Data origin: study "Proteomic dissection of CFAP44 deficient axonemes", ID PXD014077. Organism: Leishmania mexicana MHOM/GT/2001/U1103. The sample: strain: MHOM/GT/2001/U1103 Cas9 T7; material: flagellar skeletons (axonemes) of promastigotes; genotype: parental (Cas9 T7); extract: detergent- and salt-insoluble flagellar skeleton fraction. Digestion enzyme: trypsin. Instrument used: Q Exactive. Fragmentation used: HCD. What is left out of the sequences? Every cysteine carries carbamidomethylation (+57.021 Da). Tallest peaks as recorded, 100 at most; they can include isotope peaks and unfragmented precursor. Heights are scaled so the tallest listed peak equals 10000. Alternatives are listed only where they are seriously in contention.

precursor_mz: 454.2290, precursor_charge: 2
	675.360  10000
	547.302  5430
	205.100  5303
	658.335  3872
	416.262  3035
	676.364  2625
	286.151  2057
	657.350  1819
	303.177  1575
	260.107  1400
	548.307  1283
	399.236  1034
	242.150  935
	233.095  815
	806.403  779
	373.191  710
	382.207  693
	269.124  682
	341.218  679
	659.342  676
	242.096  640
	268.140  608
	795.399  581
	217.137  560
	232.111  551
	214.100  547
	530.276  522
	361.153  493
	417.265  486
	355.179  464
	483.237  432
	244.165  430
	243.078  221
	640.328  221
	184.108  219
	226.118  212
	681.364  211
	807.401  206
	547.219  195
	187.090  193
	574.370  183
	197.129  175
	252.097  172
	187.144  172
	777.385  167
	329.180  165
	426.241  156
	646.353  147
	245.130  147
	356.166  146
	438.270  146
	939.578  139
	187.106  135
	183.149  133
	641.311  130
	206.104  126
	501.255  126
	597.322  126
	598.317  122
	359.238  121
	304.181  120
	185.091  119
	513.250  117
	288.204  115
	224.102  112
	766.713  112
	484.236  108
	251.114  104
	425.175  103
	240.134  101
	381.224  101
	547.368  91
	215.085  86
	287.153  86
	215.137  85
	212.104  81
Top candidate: TMQMLQR (near certain, 99%)
Calculated monoisotopic mass: 906.4415 Da | Bond coverage: 5 of 6 | Taxon: Leishmania mexicana
Annotation: a2 at 205.100, a2 M+1 at 206.104, b2-H2O at 215.085, int ML-CO at 217.137, int MQ-CO at 232.111, b2 at 233.095, int LQ at 242.150, int ML at 245.130, int MQ at 260.107, y2-NH3 at 286.151, y2-NH3 M+1 at 287.153, y2 at 303.177, y2 M+1 at 304.181, b3 at 361.153, int QML at 373.191, y3-NH3 at 399.236, y3 at 416.262, y3 M+1 at 417.265, y4-NH3 at 530.276, y4 at 547.302, y4 M+1 at 548.307, y5-NH3 at 658.335, y5-NH3 M+1 at 659.342, y5 at 675.360, y5 M+1 at 676.364, y6 at 806.403, y6 M+1 at 807.401